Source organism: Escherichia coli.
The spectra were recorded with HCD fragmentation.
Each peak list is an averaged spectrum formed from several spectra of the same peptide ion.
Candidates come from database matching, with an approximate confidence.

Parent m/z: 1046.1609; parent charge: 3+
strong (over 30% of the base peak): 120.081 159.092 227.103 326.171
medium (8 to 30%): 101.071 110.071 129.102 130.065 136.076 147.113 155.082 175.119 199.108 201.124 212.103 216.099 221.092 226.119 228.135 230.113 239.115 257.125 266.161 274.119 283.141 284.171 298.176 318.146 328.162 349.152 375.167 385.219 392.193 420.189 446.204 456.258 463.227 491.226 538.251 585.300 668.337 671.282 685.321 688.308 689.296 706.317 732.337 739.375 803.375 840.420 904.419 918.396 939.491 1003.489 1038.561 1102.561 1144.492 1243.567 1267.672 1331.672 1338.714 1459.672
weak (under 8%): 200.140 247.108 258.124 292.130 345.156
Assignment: YGAGAATNPDPEVFSWAATQVVTAM[Oxidation]EATHK - confident
Molecular formula: C138H206N36O46S | Backbone bonds with an ion: 20 of 29 | Protein match: Xylose isomerase (xylA, P00944) | Residues: 150-179 | Stretches of unproven order: Y1-G2, T7-N8, P11-E12, F14-A18, T19-Q20, T23-A24
Peak assignments:
mz,ion
101.071,immonium Q
110.071,immonium H
120.081,immonium F
129.102,y1-H2O
136.076,immonium Y
147.113,y1
159.092,immonium W
199.108,int. PE-CO
200.140,int. QV-CO
201.124,int. VT
212.103,int. NP
216.099,int. TN
221.092,b2
227.103,int. PE
228.135,int. QV
230.113,int. TQ
239.115,int. TH
257.125,int. GAGA
258.124,int. WA
266.161,y2-H2O
274.119,b3-H2O
284.171,y2
292.130,b3
326.171,int. PEV
345.156,int. SWA
349.152,b4
385.219,y3
392.193,a5
420.189,b5
456.258,y4
463.227,a6
491.226,b6
538.251,int. PDPEV
585.300,y5
668.337,y6-CH4SO
685.321,int. PDPEVF
688.308,b8-H2O
689.296,b8-NH3
706.317,b8
732.337,y6
739.375,y7-CH4SO
803.375,b9
840.420,y8-CH4SO
904.419,y8
918.396,b10
939.491,y9-CH4SO
1003.489,y9
1038.561,y10-CH4SO
1102.561,y10
1144.492,b12
1243.567,b13
1267.672,y12-CH4SO
1331.672,y12
1338.714,y13-CH4SO